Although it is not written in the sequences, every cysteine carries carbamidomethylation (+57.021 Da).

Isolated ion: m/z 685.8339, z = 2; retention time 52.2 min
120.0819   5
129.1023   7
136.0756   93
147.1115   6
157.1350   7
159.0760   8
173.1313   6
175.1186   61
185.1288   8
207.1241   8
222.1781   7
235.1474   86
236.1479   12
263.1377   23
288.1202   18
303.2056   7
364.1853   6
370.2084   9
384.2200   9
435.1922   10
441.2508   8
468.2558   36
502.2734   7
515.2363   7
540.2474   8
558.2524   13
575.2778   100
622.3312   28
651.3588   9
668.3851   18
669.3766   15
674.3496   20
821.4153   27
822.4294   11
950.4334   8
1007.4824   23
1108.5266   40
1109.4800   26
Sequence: YVTGEFVPTSDR
Assignment confidence: 99%
Modified residues: none | Formula: C61H91N15O21 | Precursor error: +1.4 ppm | Intensity explained: 67% | Bonds covered: 6 of 11 | Source protein: Ribonucleoside-diphosphate reductase (nrdE, A0A0H2UQ44) | Organism: Streptococcus pneumoniae | Precursor neutral mass: 1369.653 Da | Residues the ladder does not order: Y1-V2, G4-E5, P8-D11
Assigned peaks: 175.12 y1, 575.28 y5, 674.35 y6, 821.42 y7, 1007.48 y9, 1108.53 y10, 263.14 b2, 364.19 b3, 558.25 y5-NH3, 235.15 a2, 159.08 int TG, 288.12 int TGE, 120.08 F immonium, 136.08 Y immonium, 236.15 a2+i

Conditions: The sample was taken from Streptococcus pneumoniae TIGR4. Experimental condition: strain: TIGR4; material: purified 70S ribosome; extract: in-gel trypsin digest, three gel slices. Enzyme: trypsin. Measurements were performed with Q Exactive HF as the instrument.